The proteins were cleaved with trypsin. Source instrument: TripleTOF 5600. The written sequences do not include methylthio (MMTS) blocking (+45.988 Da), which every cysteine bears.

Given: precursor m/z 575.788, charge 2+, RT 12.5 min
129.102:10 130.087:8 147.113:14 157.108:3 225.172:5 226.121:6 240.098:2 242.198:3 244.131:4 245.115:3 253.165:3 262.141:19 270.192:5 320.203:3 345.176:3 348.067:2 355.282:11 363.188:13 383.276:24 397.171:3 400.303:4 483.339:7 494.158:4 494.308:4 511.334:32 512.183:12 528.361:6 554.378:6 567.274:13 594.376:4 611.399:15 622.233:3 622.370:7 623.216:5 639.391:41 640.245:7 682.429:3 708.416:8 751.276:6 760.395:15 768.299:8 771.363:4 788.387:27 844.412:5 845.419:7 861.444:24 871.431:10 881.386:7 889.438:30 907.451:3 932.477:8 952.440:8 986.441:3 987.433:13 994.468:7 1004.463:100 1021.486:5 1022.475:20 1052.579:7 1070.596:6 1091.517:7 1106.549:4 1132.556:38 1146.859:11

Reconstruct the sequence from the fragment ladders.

The precursor at m/z 575.788, charge 2+, has a neutral mass of 1149.561 Da.

y-ion series, C-terminus onward, starting at 19.018 (water plus a proton):
y1 147.113: +128.095 = K
y2 262.141: +115.028 = D
y3 363.188: +101.047 = T
y4 512.183: +148.995 = C(+45.99)
y5 640.245: +128.062 = Q
y6 768.299: +128.054 = Q
y7 881.386: +113.087 = L/I
y8 994.468: +113.082 = L/I
Step from the final y ion to the whole peptide (MH+): 156.10 = R

b series | from N-terminus | start H+ (1.007):
b2 270.192: +269.185 = a gap consistent with L/I + R
b3 383.276: +113.084 = L/I
b4 511.334: +128.058 = Q
b5 639.391: +128.057 = Q
b6 788.387: +148.996 = C(+45.99)
b7 889.438: +101.051 = T
b8 1004.463: +115.025 = D
Gap between the last b ion and the whole peptide (MH+, less water): 128.10 = K

The matching peptide is RLIQQCTDK; 1149.563 Da is its calculated mass. The masses do not tell L from I, so that choice is not read from the ladders.

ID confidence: 99%
Annotation: 147.113 = y1 | 262.141 = y2 | 363.188 = y3 | 512.183 = y4 | 640.245 = y5 | 768.299 = y6 | 881.386 = y7 | 994.468 = y8 | 270.192 = b2 | 383.276 = b3 | 511.334 = b4 | 639.391 = b5 | 320.203 = b5^2 | 788.387 = b6 | 889.438 = b7 | 1004.463 = b8 | 129.102 = y1-H2O | 130.087 = y1-NH3 | 244.131 = y2-H2O | 245.115 = y2-NH3 | 345.176 = y3-H2O | 622.233 = y5-H2O | 623.216 = y5-NH3 | 751.276 = y6-NH3 | 253.165 = b2-NH3 | 494.308 = b4-NH3 | 622.370 = b5-NH3 | 771.363 = b6-NH3 | 871.431 = b7-H2O | 986.441 = b8-H2O | 987.433 = b8-NH3 | 242.198 = a2 | 355.282 = a3 | 483.339 = a4 | 611.399 = a5 | 760.395 = a6 | 861.444 = a7 | 567.274 = p-NH3^2